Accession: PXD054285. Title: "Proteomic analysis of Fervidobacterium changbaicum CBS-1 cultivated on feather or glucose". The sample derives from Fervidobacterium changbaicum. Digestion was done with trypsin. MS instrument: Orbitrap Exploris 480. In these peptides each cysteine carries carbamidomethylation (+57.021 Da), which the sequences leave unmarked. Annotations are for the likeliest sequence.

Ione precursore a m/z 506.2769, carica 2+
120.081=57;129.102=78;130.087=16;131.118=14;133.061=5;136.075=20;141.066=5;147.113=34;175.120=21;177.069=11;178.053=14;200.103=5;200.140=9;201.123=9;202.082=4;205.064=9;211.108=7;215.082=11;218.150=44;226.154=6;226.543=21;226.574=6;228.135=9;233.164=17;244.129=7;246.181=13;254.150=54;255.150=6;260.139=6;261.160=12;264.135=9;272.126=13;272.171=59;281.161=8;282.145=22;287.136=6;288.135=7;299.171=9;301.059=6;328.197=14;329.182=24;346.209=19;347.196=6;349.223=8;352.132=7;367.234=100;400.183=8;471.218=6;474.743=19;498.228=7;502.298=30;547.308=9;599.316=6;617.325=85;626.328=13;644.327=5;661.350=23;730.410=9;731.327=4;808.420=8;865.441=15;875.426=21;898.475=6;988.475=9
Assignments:
| m/z | ion |
|---|---|
| 129.10 | y1-H2O |
| 130.09 | y1-NH3 |
| 147.11 | y1 |
| 200.14 | y2-H2O |
| 201.12 | y2-NH3 |
| 211.11 | b2 |
| 218.15 | y2 |
| 254.15 | a3 |
| 264.14 | b3-H2O |
| 272.13 | internal DGV |
| 282.15 | b3 |
| 299.17 | internal VQA |
| 328.20 | y3-H2O |
| 329.18 | y3-NH3 |
| 346.21 | y3 |
| 400.18 | internal DGVQ |
| 502.30 | y5 |
| 599.32 | y6-H2O |
| 617.33 | y6 |
| 730.41 | y7 |
| 865.44 | b9 |
Rank 1: LN(-nh3)AIDGVQAK
Probability: 60%